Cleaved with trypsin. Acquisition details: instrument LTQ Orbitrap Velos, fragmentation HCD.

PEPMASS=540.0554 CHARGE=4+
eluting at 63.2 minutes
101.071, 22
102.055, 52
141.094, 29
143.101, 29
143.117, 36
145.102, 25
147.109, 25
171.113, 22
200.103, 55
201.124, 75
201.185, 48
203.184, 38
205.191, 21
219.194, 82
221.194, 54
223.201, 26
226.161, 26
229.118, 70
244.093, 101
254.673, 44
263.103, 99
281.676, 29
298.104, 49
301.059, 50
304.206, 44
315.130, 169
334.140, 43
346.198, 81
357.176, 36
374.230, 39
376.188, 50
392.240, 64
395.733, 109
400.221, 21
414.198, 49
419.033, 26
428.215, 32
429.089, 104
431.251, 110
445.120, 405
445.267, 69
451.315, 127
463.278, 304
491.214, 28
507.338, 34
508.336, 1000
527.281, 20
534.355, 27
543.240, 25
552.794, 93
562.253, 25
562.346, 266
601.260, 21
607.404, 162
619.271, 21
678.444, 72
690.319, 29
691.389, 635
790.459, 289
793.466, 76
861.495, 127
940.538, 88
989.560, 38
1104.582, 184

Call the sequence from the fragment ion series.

The precursor sits at m/z 540.0554 with charge 4+, so the neutral mass is 2156.192 Da.

Series: y; read from: C-terminus; start: water plus a proton (19.018):
y1 451.315: +432.297 = K(+304.21)
y2 508.336: +57.021 = G
y3 607.404: +99.068 = V
y4 678.444: +71.040 = A
y5 793.466: +115.022 = D
y6 940.538: +147.072 = F
Step from the last y ion to MH+: 1216.66 = a stretch that the mass alone does not identify

Reading from the N-terminal end, the b series starts at a proton (1.007):
b1 392.240: +391.233 = S with the terminal +304.21
b2 463.278: +71.038 = A
b3 562.346: +99.068 = V
b4 691.389: +129.043 = E
b5 790.459: +99.070 = V
b6 861.495: +71.036 = A
b7 989.560: +128.065 = Q
b8 1104.582: +115.022 = D

Joining the ladders at b 1104.582 and y 940.538: 113.09 = L/I

Match = [iTRAQ8plex]-SAVEVAQDIFDAVGK[iTRAQ8plex], mass (calc.) = 2156.194 Da. The ladders do not distinguish L from I.

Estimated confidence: 0.99
Matched peaks: 101.071 -> imm. Q, 102.055 -> imm. E, 143.117 -> int AV-28, 171.113 -> int AV, 200.103 -> int AQ, 201.124 -> int VE-28, 226.161 -> y1^2, 229.118 -> int VE, 244.093 -> int QD, 254.673 -> y2^2, 263.103 -> int FD, 304.206 -> y3^2, 315.130 -> int AQD, 334.140 -> int FDA, 357.176 -> int QDI, 376.188 -> int DIF, 392.240 -> b1, 414.198 -> int VAQD, 428.215 -> int EVAQ, 445.267 -> b2-18, 451.315 -> y1, 463.278 -> b2, 491.214 -> int DIFD, 508.336 -> y2, 534.355 -> a3, 562.346 -> b3, 607.404 -> y3, 678.444 -> y4, 691.389 -> b4, 790.459 -> b5, 793.466 -> y5, 861.495 -> b6, 940.538 -> y6, 989.560 -> b7, 1104.582 -> b8